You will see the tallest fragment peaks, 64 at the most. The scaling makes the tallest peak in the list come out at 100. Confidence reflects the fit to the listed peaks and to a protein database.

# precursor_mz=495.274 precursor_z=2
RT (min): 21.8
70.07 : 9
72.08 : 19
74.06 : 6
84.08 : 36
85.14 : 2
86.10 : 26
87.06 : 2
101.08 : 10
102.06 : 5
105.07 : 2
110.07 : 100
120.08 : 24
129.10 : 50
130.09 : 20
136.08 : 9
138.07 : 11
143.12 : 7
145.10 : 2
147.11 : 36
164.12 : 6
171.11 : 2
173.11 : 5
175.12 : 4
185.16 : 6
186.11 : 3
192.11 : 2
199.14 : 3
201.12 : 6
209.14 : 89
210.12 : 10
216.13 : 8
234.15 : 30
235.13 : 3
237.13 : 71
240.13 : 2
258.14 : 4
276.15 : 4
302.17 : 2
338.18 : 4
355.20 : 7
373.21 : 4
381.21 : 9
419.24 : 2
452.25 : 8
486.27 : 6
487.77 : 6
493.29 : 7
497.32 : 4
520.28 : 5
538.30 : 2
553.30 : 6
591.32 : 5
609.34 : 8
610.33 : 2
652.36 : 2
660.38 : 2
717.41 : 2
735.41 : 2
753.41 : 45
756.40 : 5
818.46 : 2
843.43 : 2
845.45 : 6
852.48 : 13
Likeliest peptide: HVTVTAFSK, 99%
PTMs: none; Calculated monoisotopic mass: 988.5342 Da; Intensity explained: 75%; Neutral mass: 988.533 Da
Identified fragments: {"147.11": "y1", "234.15": "y2", "381.21": "y3", "452.25": "y4", "553.30": "y5", "652.36": "y6", "753.41": "y7", "852.48": "y8", "237.13": "b2", "338.18": "b3", "538.30": "b5", "609.34": "b6", "756.40": "b7", "843.43": "b8", "129.10": "y1-H2O", "130.09": "y1-NH3", "216.13": "y2-H2O", "735.41": "y7-H2O", "419.24": "b4-H2O", "210.12": "b4-H2O^2", "520.28": "b5-H2O", "591.32": "b6-H2O", "209.14": "a2", "486.27": "precursor-H2O^2", "201.12": "internal VT", "302.17": "internal TVT", "373.21": "internal TVTA", "72.08": "immonium V", "74.06": "immonium T", "110.07": "immonium H", "120.08": "immonium F"}

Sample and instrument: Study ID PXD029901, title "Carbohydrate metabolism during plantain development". organism=Musa AAB Group. Recorded for this sample: material: fruit pulp; extract: phenol extraction, ammonium acetate precipitation, tryptic digest. Proteolysis: trypsin. These spectra were measured on Q Exactive.